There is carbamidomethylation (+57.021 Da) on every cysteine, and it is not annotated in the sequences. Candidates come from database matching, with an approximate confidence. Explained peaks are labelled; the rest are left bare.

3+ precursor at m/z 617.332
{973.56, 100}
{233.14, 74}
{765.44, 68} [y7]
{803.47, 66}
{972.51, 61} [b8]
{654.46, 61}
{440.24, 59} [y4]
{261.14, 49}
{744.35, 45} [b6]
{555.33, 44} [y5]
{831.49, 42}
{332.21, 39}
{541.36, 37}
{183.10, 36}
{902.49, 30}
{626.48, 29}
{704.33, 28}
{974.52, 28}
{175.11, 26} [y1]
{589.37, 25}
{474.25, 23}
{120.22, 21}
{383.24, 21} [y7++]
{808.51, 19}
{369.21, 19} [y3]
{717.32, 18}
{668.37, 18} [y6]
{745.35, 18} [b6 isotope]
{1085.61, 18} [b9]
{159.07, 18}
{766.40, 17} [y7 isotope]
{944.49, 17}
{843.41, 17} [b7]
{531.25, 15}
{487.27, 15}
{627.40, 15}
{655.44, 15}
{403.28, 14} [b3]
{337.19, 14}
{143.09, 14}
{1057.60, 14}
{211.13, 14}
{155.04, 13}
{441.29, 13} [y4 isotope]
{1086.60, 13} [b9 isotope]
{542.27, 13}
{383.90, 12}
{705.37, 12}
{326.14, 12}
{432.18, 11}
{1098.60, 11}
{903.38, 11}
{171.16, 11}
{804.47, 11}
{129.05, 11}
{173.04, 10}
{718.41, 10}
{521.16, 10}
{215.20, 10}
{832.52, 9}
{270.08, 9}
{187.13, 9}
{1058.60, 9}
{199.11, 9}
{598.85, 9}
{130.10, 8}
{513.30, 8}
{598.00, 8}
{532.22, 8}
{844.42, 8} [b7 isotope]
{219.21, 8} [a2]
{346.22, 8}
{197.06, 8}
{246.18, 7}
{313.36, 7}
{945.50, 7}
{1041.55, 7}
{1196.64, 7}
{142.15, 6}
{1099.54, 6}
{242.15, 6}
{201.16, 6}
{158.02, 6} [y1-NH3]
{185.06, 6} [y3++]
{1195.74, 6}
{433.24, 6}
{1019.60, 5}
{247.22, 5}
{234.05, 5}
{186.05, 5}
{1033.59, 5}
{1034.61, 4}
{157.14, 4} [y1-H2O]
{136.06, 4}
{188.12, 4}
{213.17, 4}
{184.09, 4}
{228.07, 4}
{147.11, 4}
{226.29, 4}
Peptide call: FVREPDVELPLDAPPR
Match confidence: secure, 99%
Monoisotopic mass: 1848.9734 Da
Bond coverage: 10 of 15
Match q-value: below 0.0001
Source protein: Maltokinase (mak, A0R6D9)
Protein positions: 110-125
Species: Mycolicibacterium smegmatis
Order not fixed by the main ion series: F1-R3, E4-D6

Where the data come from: The sample is from Mycolicibacterium smegmatis. The enzyme used for digestion was trypsin. The mass spectrometer used for acquisition was Orbitrap Fusion. Fragment m/z values are accurate only to about 0.5.